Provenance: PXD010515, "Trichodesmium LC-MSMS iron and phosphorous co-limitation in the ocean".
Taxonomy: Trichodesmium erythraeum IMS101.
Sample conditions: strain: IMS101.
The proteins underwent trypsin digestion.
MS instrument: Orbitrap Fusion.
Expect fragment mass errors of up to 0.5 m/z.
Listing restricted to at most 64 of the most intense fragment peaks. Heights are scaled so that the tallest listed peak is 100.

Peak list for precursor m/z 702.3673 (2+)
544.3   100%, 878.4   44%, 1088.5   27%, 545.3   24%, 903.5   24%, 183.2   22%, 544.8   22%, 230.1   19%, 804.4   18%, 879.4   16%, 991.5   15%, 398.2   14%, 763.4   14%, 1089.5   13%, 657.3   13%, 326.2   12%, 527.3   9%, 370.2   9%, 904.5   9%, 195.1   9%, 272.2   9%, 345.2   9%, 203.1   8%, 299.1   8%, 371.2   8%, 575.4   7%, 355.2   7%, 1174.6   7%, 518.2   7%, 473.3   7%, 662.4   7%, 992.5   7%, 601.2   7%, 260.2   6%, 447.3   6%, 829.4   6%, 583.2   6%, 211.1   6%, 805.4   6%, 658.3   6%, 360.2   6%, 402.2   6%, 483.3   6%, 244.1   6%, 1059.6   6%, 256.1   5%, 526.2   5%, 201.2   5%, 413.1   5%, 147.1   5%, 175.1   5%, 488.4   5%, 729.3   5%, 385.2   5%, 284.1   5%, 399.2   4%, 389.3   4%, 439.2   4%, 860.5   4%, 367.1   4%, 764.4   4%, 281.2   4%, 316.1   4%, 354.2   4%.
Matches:
1) SDLPIDTSSVELK [very strong]
Mods: none
Molecular formula: C60H102N14O24
Theoretical neutral mass: 1402.7191 Da
Mass error: +0.6 ppm
Explained intensity: 37%
Neutral mass: 1402.720 Da
Order not shown by the fragments: S1-D2
What each peak is: 147.1 y1, 260.2 y2, 389.3 y3, 488.4 y4, 575.4 y5, 662.4 y6, 763.4 y7, 878.4 y8, 991.5 y9, 1088.5 y10, 544.8 y10++, 601.2 y11++, 203.1 b2, 316.1 b3, 413.1 b4, 526.2 b5, 829.4 b8, 860.5 y8-H2O, 299.1 b3-NH3, 175.1 a2, 385.2 a4, 764.4 y7 iso1, 879.4 y8 iso1, 992.5 y9 iso1, 1089.5 y10 iso1